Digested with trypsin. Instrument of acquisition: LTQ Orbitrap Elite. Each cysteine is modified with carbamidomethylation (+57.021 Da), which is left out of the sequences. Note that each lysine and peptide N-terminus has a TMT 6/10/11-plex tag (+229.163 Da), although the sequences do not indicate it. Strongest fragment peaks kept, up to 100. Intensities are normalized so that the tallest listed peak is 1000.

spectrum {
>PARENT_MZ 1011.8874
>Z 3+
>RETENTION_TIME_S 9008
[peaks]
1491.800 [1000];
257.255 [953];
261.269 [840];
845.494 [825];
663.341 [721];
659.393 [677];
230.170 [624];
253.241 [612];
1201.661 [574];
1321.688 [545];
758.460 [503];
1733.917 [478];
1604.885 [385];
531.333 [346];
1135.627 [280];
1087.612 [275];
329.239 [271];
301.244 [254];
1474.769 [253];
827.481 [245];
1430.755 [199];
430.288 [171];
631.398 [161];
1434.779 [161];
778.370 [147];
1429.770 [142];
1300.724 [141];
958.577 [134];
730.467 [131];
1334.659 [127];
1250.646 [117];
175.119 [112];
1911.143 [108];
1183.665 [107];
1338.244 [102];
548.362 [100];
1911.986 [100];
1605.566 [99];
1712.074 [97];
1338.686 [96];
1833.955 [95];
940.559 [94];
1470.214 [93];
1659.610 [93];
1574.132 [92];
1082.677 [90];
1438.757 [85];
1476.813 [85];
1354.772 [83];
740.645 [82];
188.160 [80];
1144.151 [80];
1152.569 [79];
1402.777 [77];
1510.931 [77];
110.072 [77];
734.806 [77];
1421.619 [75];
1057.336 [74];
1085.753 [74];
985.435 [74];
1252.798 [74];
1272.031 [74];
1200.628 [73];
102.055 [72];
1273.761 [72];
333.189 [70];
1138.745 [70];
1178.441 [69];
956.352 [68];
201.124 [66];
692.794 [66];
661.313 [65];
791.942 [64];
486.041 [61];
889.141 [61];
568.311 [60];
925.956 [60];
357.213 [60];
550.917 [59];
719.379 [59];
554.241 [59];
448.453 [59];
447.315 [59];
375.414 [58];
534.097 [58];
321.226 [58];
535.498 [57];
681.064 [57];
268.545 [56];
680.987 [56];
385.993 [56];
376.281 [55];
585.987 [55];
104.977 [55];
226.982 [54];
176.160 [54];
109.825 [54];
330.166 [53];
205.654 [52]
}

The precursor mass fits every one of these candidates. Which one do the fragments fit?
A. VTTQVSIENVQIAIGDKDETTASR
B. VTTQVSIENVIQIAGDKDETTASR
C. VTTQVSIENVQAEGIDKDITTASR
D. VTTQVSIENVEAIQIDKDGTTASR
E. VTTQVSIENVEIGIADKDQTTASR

Answer: E
Match counts for b and y ions: 13 for A, 13 for B, 13 for C, 15 for D and 23 for E.

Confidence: secure
Annotation: 1491.800: y12, 845.494: b6, 663.341: y6, 659.393: b4, 230.170: whole tag, 1201.661: b9, 1321.688: y10, 758.460: b5, 1733.917: y14, 1604.885: y13, 531.333: b3, 1135.627: y8, 1087.612: b8, 329.239: b1, 301.244: a1, 1474.769: y12-NH3, 827.481: b6-H2O, 430.288: b2, 631.398: a4, 1434.779: y11, 778.370: y7, 1429.770: b11, 1300.724: b10, 958.577: b7, 730.467: a5, 1250.646: y9, 175.119: y1, 1183.665: b9-H2O, 940.559: b7-H2O, 102.055: E immonium, 333.189: y3, 201.124: int(SI), 568.311: y8^2+, 330.166: int(SIE)